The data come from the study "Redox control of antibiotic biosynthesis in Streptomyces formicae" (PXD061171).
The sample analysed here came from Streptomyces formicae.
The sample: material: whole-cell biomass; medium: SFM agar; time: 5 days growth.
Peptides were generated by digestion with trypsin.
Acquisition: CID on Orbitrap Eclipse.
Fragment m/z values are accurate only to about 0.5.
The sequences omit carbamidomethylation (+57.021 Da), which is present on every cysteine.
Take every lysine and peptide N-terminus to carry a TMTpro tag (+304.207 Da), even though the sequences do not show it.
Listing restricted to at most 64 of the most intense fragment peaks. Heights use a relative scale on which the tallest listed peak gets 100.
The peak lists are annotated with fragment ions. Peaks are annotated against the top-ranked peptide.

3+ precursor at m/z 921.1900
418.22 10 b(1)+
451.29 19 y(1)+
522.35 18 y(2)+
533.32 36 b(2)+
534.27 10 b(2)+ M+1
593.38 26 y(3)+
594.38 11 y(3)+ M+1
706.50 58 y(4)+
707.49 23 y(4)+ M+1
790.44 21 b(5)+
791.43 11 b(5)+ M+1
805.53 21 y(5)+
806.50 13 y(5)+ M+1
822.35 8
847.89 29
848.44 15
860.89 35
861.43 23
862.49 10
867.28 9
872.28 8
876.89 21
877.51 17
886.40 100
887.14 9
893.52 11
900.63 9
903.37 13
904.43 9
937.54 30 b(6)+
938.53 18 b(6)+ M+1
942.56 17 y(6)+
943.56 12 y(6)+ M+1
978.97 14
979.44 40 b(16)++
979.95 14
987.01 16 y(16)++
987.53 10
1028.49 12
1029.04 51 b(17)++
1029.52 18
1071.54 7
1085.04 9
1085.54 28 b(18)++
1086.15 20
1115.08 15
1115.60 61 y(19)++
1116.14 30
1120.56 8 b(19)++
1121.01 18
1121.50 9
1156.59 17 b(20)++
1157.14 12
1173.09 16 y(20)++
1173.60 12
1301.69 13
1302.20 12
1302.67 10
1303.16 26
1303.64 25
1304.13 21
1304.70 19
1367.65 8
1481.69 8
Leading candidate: LN[+0.9840]SAVFPGFQGGPLEHVIAAK
Confidence in the match: secure
Runners-up: none
Mass error: +0.8 ppm | Backbone bonds with an ion: 10 of 20 | Taxon: Streptomyces formicae | Observed mass: 2760.548 Da | Residues whose order the peaks leave open: S3-V5, P7-E15